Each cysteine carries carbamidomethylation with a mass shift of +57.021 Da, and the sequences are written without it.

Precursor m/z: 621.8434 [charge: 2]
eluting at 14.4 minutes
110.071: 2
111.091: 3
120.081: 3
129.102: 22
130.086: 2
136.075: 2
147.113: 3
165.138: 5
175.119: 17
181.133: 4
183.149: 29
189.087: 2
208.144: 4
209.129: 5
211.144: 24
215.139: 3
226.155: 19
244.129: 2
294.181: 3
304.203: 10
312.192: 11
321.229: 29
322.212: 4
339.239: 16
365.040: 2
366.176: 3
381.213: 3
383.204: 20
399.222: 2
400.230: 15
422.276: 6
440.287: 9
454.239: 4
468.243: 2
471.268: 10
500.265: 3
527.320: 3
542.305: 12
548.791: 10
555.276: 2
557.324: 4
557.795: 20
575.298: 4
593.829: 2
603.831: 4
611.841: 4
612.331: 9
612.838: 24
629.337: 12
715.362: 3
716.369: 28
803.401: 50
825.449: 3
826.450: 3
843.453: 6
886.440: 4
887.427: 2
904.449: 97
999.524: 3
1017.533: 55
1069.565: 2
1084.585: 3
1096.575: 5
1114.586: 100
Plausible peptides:
#1 KPLTSSSAAPQR (high, 99%)
Modified residues: none
Formula: C52H91N17O18
Mass error: -0.4 ppm
Intensity explained: 87%
Backbone bonds with an ion: 10 of 11
Precursor neutral mass: 1241.672 Da
Order not fixed by the main ion series: P10-Q11
Peak assignments: 175.119 y_1, 183.149 int PL-CO, 189.087 int TS, 208.144 b_2-H2O, 209.129 b_2-NH3, 211.144 int PL, 215.139 int LT, 226.155 b_2, 294.181 int PLT-H2O, 312.192 int PLT, 321.229 b_3-H2O, 322.212 b_3-NH3, 339.239 b_3, 383.204 y_3-NH3, 399.222 int PLTS, 400.230 y_3, 422.276 b_4-H2O, 440.287 b_4, 454.239 y_4-NH3, 471.268 y_4, 500.265 y_10-H2O++, 527.320 b_5, 542.305 y_5, 548.791 y_11-H2O++, 557.795 y_11++, 612.838 parent-H2O++, 629.337 y_6, 716.369 y_7, 803.401 y_8, 825.449 b_9-H2O, 826.450 b_9-H2O isotope, 843.453 b_9, 886.440 y_9-H2O, 887.427 y_9-NH3, 904.449 y_9, 999.524 y_10-H2O, 1017.533 y_10, 1096.575 y_11-H2O, 1114.586 y_11

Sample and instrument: The specimen is from Homo sapiens. Conditions of this sample: clinical group: histologically normal; time: adult; material: colon; extract: basic reversed-phase peptide fractionation; method: basic reversed-phase fractionation, LTQ Orbitrap Elite; fraction: 16. The enzyme used for digestion was trypsin. The data were collected using HCD fragmentation.